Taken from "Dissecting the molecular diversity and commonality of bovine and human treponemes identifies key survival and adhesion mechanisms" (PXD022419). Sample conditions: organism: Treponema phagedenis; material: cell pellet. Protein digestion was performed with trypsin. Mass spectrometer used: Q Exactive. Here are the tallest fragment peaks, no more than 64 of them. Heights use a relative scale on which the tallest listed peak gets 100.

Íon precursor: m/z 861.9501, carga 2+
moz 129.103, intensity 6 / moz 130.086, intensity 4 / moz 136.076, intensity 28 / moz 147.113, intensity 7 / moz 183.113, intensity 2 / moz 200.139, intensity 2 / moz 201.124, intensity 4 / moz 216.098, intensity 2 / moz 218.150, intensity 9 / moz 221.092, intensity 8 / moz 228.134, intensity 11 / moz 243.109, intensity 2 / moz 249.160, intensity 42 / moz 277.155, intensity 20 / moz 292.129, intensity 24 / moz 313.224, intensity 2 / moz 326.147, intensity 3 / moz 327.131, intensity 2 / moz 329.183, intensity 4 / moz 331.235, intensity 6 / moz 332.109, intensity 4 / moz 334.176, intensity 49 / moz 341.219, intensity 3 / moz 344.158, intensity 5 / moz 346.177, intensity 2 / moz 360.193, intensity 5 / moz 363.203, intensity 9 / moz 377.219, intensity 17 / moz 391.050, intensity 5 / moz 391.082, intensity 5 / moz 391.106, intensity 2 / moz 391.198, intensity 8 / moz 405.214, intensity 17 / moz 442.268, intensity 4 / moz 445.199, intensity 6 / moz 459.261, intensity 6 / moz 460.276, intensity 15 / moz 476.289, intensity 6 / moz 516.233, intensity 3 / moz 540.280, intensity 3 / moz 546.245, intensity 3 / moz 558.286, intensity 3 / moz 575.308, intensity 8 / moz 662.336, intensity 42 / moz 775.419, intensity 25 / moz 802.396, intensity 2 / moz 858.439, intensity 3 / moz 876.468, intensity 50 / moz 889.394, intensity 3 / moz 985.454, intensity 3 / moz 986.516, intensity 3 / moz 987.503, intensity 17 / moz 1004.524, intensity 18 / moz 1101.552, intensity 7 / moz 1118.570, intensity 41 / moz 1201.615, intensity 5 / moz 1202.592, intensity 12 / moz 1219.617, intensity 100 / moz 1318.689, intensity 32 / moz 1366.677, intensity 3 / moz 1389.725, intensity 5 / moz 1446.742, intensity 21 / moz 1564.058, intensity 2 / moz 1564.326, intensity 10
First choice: LYGAVTNQTLSDELAK (confident, 99%)
Modified residues: none
Formula: C75H123N19O27
Mass error: +1.2 ppm
Intensity explained: 89%
Backbone bonds with an ion: 14 of 15
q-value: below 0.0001
Residues whose order the peaks leave open: L1-Y2
Labelled peaks:
ion	m/z
y1	147.113
y2	218.150
y3	331.235
y4	460.276
y5	575.308
y6	662.336
y7	775.419
y8	876.468
y9	1004.524
y10	1118.570
y11	1219.617
y12	1318.689
y13	1389.725
y14	1446.742
b2	277.155
b3	334.176
b4	405.214
y1-18	129.103
y1-17	130.086
y2-18	200.139
y2-17	201.124
y3-18	313.224
y4-18	442.268
y9-18	986.516
y9-17	987.503
y10-17	1101.552
y11-18	1201.615
y11-17	1202.592
a2	249.160
a4	377.219
int. TN	216.098
int. YG	221.092
int. GAV	228.134
int. NQ	243.109
int. YGA	292.129
int. TNQ-18	326.147
int. GAVT	329.183
int. SDE	332.109
int. TNQ	344.158
int. YGAV	391.198
Y immonium	136.076